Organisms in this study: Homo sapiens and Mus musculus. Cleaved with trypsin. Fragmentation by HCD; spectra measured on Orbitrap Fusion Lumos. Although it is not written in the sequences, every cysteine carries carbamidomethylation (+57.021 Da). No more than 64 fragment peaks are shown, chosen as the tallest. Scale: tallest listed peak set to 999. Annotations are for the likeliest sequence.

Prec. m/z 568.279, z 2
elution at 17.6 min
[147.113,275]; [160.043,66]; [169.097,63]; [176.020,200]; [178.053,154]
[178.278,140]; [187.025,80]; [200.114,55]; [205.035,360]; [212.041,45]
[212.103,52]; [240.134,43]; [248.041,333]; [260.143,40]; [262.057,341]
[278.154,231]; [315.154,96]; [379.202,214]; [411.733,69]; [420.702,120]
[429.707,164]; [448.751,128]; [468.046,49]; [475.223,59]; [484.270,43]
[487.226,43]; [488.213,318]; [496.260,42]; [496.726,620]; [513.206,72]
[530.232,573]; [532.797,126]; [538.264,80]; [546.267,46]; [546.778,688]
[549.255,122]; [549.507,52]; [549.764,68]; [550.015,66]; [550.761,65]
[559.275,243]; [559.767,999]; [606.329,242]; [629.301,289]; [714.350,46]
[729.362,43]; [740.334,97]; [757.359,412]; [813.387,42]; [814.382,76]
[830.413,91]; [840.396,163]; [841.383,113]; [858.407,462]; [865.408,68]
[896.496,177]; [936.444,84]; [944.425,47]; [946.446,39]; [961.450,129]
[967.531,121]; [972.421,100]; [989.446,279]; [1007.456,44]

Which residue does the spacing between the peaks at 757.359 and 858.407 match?
Gap of 101.048 observed, consistent with residue mass 101.048 for threonine (T).

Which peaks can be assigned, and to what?
y1 at 147.113 | y2 at 278.154 | y3 at 379.202 | y5 at 606.329 | y8 at 865.408 | y9 at 936.444 | b1 at 200.114 | b5 at 530.232 | b6 at 629.301 | b6++ at 315.154 | b7 at 757.359 | b8 at 858.407 | b8++ at 429.707 | b9 at 989.446 | y2-H2O at 260.143 | b5-NH3 at 513.206 | b7-NH3 at 740.334 | b8-H2O at 840.396 | b8-NH3 at 841.383 | b8-H2O++ at 420.702 | b9-NH3 at 972.421 | a7 at 729.362 | a8 at 830.413 | a9 at 961.450 | prec-H2O++ at 559.275 | prec-NH3++ at 559.767

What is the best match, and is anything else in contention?
#1 [Carbamyl]-RASGDVQTMK, good, 85%